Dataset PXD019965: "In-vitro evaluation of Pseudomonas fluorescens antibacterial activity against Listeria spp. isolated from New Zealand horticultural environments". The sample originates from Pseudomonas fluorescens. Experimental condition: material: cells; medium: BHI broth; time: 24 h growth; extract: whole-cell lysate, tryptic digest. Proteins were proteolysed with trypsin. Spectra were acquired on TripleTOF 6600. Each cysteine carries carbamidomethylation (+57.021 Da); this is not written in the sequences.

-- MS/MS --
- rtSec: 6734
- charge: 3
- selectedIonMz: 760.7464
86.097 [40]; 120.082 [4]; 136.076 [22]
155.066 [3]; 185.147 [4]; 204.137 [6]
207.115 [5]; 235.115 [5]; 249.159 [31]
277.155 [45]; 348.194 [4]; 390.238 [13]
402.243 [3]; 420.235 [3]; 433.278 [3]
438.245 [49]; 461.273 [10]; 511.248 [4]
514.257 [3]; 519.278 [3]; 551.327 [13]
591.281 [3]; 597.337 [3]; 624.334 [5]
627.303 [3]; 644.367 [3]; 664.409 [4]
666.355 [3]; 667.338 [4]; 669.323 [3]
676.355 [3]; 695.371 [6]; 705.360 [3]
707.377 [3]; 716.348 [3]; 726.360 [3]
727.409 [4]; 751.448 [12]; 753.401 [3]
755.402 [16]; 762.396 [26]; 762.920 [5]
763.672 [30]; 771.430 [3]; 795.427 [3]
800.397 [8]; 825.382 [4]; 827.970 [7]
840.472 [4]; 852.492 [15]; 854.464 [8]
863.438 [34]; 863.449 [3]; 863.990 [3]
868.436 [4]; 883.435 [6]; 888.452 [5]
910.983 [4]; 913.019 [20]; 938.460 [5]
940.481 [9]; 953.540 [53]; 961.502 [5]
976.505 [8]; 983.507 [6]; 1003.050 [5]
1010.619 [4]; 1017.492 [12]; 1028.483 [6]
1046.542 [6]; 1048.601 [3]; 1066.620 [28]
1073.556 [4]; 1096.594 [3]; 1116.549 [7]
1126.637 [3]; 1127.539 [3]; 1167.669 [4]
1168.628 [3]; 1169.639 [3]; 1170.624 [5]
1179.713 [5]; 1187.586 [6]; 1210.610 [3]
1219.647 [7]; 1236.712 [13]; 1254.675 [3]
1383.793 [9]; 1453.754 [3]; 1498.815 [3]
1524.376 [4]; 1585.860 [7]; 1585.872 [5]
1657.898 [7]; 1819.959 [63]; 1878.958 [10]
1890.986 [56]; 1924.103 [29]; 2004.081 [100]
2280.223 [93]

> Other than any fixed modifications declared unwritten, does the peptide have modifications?
Modifications to report: none.

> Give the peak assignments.
| m/z | ion |
|---|---|
| 86.10 | imm(L/I) |
| 120.08 | imm(F) |
| 136.08 | imm(Y) |
| 204.14 | y(2) |
| 249.16 | a(2) |
| 277.16 | b(2) |
| 348.19 | internal-LAY |
| 390.24 | b(3) |
| 420.24 | y(4)-H2O |
| 433.28 | a(4) |
| 438.25 | y(4) |
| 461.27 | b(4) |
| 551.33 | y(5) |
| 624.33 | b(5) |
| 664.41 | y(6) |
| 695.37 | b(6) |
| 751.45 | y(7) |
| 852.49 | y(8) |
| 953.54 | y(9) |
| 1048.60 | y(10)-H2O |
| 1066.62 | y(10) |
| 1179.71 | y(11) |
| 1236.71 | y(12) |
| 1383.79 | y(13) |
| 1498.82 | y(14) |
| 1585.86 | y(15) |
| 1819.96 | y(17) |
| 1890.99 | y(18) |
| 2004.08 | y(19) |
| 2280.22 | precursor |

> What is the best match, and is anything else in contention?
YLLAYASDFGLLTTSLLPHGK
Reliability: 99%

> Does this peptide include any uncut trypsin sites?
There are none.

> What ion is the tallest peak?
m/z 2004.081: y(19), the last 19 residues (LAYASDFGLLTTSLLPHGK), charge 1+.

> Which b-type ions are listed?
b2, b3, b4, b5 and b6.